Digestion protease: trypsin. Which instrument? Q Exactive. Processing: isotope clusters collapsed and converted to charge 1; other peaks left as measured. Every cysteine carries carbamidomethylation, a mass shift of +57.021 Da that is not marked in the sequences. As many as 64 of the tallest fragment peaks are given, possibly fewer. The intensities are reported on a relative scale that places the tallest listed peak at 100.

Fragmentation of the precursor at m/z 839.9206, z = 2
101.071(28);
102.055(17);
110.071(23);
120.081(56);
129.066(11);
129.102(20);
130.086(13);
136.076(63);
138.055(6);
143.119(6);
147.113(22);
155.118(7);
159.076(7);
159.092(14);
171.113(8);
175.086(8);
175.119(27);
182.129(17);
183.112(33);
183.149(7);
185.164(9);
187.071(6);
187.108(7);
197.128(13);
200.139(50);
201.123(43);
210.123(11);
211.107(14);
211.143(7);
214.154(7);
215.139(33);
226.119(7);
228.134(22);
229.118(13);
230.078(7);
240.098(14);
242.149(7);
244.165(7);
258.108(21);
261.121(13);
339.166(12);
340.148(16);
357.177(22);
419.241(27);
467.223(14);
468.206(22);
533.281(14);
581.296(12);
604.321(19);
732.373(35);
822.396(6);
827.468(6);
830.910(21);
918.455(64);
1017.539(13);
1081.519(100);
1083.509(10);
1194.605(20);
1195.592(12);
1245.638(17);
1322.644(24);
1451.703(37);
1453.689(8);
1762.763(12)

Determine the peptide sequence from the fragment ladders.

The precursor's neutral mass is 1677.827 Da, given m/z 839.9206 and charge 2+.

The y ions, taken from the C-terminus, build up from water plus a proton (19.018):
y1 175.119: +156.101 = R
y3 419.241: +244.122 = a gap, perhaps F + P, or L/I + M
y4 533.281: +114.040 = N
y5 604.321: +71.040 = A
y6 732.373: +128.052 = Q
y7 918.455: +186.082 = W
y8 1081.519: +163.064 = Y
y9 1194.605: +113.086 = L/I
y11 1451.703: +257.098 = a gap, perhaps A + W, or C(+57.02) + P, or E + Q
MH+ - last y ion: 227.13 = a gap, perhaps A + R, or L/I + N, or Q + V

b fragments, read from the N-terminus, starting with one proton (1.007):
b2 228.134: +227.127 = a gap, perhaps A + R, or L/I + N, or Q + V
b3 357.177: +129.043 = E

Across the two ladders, b 357.177 to the complement of y 1194.605: 128.06 = Q

Partial sequence: {227.127}EQLYWQAN{244.122}R. L is written for L/I.

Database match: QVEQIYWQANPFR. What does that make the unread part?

- QV: calculated 227.127, observed 227.127
- PF: calculated 244.121, observed 244.122
Calculated mass 1677.826 Da; observed 1677.827 Da.

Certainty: secure, 99%
Peak identities:
* 175.119 = y1
* 419.241 = y3
* 533.281 = y4
* 604.321 = y5
* 732.373 = y6
* 918.455 = y7
* 1081.519 = y8
* 1194.605 = y9
* 1451.703 = y11
* 228.134 = b2
* 357.177 = b3
* 210.123 = b2-H2O
* 211.107 = b2-NH3
* 339.166 = b3-H2O
* 340.148 = b3-NH3
* 467.223 = b4-H2O
* 468.206 = b4-NH3
* 581.296 = b5-NH3
* 101.071 = a1
* 200.139 = a2
* 830.910 = parent-H2O^2
* 201.123 = int(VE-CO)
* 214.154 = int(QI-CO)
* 229.118 = int(VE)
* 240.098 = int(EQ-H2O)
* 242.149 = int(QI)
* 258.108 = int(EQ)
* 102.055 = immonium E
* 120.081 = immonium F
* 136.076 = immonium Y
* 159.092 = immonium W